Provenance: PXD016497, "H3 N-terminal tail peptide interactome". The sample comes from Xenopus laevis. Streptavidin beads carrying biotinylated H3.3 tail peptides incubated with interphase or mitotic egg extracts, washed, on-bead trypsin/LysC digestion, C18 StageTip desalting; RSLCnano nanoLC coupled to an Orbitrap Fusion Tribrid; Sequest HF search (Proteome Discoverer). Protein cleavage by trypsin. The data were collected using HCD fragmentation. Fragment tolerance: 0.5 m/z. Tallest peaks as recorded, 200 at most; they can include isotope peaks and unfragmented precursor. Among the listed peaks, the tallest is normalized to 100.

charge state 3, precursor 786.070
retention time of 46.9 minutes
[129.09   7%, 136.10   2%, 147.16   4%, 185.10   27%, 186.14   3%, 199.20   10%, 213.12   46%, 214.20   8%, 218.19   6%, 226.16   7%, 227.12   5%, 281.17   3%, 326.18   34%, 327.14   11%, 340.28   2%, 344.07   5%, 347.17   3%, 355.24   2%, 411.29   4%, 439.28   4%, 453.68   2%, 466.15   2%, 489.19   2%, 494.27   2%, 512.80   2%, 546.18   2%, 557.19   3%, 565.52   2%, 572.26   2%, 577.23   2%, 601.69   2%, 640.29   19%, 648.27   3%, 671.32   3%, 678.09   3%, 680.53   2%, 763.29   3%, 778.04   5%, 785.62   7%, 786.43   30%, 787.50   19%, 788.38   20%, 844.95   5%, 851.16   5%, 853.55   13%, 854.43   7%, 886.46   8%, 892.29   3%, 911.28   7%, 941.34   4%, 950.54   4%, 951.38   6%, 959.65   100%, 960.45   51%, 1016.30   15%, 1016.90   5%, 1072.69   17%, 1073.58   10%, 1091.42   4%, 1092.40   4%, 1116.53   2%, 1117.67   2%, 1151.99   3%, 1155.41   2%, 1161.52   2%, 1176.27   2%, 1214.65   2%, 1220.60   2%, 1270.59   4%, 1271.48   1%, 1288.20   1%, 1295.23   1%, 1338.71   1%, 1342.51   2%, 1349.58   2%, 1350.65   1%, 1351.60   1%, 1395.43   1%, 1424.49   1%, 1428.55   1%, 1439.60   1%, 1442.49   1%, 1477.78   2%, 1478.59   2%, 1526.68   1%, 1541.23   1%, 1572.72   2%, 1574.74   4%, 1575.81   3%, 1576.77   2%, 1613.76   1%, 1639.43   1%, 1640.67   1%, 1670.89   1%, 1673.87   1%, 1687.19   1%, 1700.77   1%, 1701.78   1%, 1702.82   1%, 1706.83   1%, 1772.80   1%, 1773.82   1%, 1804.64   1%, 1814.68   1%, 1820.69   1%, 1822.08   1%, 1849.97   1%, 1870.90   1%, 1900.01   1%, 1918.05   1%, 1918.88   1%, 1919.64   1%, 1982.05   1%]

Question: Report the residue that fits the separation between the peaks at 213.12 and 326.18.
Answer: The spacing of 113.06 matches leucine or isoleucine (L/I), whose residue mass is 113.08.

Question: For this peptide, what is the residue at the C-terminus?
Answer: Lysine (K)

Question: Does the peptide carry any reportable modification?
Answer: None.

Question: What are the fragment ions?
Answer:
m/z 959.65: y17^2+
m/z 213.12: b2
m/z 326.18: b3
m/z 185.10: a2
m/z 640.29: y17^3+
m/z 1072.69: y19^2+
m/z 1016.30: y18^2+
m/z 853.55: y15^2+
m/z 129.09: y1-18
m/z 218.19: y2
m/z 147.16: y1
m/z 1574.74: y14
m/z 1091.42: y10
m/z 439.28: b4
m/z 950.54: y17-18^2+
m/z 411.29: a4
m/z 648.27: y6
m/z 347.17: y3
m/z 763.29: y7
m/z 1349.58: y12
m/z 1220.60: y11
m/z 577.23: y5
m/z 1350.65: y12 isotope

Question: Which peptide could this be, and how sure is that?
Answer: VILIPDMPKEEAEKDATEEAK, 99%

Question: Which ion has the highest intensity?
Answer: You are looking at y17^2+ at m/z 959.65, which corresponds to the last 17 residues (PDMPKEEAEKDATEEAK), charge 2+.

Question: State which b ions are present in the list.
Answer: b2, b3 and b4.

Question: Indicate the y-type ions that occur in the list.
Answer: y1, y2, y3, y5, y6, y7, y10, y11, y12, y14, y15, y17, y18 and y19.